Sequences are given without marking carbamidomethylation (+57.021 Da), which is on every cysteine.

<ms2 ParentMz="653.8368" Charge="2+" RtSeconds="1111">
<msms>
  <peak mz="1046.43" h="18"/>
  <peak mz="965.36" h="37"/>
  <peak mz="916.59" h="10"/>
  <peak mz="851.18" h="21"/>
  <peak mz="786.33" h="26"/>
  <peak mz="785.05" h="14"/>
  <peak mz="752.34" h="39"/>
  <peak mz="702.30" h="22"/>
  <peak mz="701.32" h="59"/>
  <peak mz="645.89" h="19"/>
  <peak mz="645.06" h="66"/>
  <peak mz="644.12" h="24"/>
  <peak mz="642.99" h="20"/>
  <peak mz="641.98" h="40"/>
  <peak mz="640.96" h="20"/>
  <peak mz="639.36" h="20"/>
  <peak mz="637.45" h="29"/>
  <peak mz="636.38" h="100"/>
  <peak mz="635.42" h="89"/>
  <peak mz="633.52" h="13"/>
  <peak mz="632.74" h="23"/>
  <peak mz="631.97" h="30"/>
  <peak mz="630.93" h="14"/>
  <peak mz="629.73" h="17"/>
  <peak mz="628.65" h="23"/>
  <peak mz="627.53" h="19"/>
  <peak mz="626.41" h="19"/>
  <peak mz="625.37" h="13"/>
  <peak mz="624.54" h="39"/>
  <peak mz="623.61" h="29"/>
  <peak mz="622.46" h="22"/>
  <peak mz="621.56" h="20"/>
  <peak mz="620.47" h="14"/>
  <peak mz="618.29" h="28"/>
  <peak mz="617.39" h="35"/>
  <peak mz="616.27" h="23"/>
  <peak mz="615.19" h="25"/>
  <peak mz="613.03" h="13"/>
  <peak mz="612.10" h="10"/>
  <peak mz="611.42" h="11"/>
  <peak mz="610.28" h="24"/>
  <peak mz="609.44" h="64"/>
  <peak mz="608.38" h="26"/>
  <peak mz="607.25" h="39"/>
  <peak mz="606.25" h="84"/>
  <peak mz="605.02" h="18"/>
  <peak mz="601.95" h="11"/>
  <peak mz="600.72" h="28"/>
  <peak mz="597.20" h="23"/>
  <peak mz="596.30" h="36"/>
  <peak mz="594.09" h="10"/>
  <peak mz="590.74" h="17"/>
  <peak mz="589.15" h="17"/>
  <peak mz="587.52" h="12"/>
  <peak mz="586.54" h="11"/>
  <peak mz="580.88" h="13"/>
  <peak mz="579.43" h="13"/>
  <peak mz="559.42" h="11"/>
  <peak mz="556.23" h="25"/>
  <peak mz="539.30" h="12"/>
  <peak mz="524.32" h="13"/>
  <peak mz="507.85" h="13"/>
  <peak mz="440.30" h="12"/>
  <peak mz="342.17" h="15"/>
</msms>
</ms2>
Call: KGRPFDYNGPR
Match confidence: good
Monoisotopic mass: 1305.6578 Da; Precursor error: +0.9 ppm; Explained intensity: 19%; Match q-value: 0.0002; Species: Mus musculus; Residues the ladder does not order: K1-R3, P4-D6, Y7-R11
Ions assigned: b3 342.17, y5 606.25, y5 13C 607.25, parent-H2O²⁺ 645.06, b6 701.32, b6 13C 702.30, y8 965.36

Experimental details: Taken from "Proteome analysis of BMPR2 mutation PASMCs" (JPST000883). Sample origin: Mus musculus. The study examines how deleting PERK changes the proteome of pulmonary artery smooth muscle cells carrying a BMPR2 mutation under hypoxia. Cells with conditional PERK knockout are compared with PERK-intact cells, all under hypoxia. Digestion was done with trypsin. The mass spectrometer was Orbitrap Fusion ETD. Low-resolution MS/MS; allow 0.5 m/z on fragment masses.